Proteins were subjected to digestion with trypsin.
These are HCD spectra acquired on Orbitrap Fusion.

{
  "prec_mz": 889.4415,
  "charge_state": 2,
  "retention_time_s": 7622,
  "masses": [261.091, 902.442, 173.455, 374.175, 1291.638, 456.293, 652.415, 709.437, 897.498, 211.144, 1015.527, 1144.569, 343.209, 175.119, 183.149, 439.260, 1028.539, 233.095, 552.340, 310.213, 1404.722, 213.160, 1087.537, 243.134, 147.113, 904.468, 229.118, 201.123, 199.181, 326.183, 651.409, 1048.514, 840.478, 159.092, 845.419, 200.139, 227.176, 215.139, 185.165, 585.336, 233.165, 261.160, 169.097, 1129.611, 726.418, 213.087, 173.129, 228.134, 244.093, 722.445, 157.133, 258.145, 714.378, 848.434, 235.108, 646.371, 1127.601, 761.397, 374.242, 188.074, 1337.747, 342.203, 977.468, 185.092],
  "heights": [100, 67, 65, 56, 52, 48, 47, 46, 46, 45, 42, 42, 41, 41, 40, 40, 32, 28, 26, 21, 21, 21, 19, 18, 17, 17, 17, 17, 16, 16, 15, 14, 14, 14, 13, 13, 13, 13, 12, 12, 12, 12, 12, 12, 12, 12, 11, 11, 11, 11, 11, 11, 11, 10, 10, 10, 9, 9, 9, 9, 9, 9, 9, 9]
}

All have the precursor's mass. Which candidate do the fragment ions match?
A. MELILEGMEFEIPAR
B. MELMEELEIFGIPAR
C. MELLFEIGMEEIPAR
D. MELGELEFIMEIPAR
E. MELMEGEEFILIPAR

C; MELLFEIGMEEIPAR.

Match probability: 0.90
Fragment matches:
261.091,b2
902.442,y8
374.175,b3
1291.638,y11
456.293,y4
211.144,internal IP
1015.527,y9
1144.569,y10
343.209,y3
175.119,y1
183.149,internal IP-CO
233.095,a2
1404.722,y12
243.134,internal EL
199.181,internal LL-CO
326.183,y3-NH3
845.419,y7
227.176,internal LL
215.139,internal EL-CO
585.336,y5
233.165,internal LF-CO
261.160,internal LF
169.097,internal PA
714.378,y6
374.242,internal LLF